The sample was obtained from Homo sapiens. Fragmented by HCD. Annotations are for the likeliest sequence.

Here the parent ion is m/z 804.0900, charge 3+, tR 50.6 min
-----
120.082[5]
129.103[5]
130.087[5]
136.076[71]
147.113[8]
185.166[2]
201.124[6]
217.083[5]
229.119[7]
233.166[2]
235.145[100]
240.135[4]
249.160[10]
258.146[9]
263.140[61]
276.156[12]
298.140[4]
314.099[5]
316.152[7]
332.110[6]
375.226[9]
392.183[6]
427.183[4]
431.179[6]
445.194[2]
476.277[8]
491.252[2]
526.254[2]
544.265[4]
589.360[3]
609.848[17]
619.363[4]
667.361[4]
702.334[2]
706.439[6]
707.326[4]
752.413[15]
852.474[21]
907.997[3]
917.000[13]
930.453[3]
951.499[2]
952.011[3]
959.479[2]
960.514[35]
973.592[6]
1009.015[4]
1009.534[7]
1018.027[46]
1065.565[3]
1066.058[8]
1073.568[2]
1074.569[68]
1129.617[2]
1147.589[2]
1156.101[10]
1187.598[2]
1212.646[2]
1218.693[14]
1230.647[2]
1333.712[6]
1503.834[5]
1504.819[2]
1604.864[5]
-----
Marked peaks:
147.113 → y1 +K
276.156 → y2 +E
375.226 → y3 +V
476.277 → y4 +T
589.360 → y5 +L
1218.693 → y10
609.848 → y10(2+)
1333.712 → y11 +D
667.361 → y11(2+)
1503.834 → y13 +GL
752.413 → y13(2+)
1604.864 → y14 +T
852.474 → y15(2+) +V
917.000 → y16(2+) +E
960.514 → y17(2+) +S
1018.027 → y18(2+) +D
1074.569 → y19(2+) +L
1156.101 → y20(2+) +Y
263.140 → b2 +VY
491.252 → b4 +LD
707.326 → b6 +SE
129.103 → y1-H2O
130.087 → y1-NH3
258.146 → y2-H2O
907.997 → y16-H2O(2+)
951.499 → y17-H2O(2+)
952.011 → y17-NH3(2+)
1009.015 → y18-H2O(2+)
1065.565 → y19-H2O(2+)
1066.058 → y19-NH3(2+)
1147.589 → y20-NH3(2+)
959.479 → b17-NH3(2+)
1009.534 → b18-H2O(2+)
235.145 → a2
201.124 → VT internal
217.083 → SE internal
229.119 → LD internal
298.140 → LDS-H2O internal
314.099 → DSE-H2O internal
316.152 → LDS internal
332.110 → DSE internal
392.183 → YLD internal
431.179 → DSEV internal
445.194 → LDSE internal
120.082 → imm. F
136.076 → imm. Y
Suggested sequence: VYLDSEVTGLDTRPFQLTVEK [almost certain]
Mods: none; Chemical formula: C108H172N26O36; Explained intensity: 92%; Bond coverage: 15 of 20; Protein: 1-aminocyclopropane-1-carboxylate synthase-like protein 1 (ACCS, Q96QU6); Organism: Homo sapiens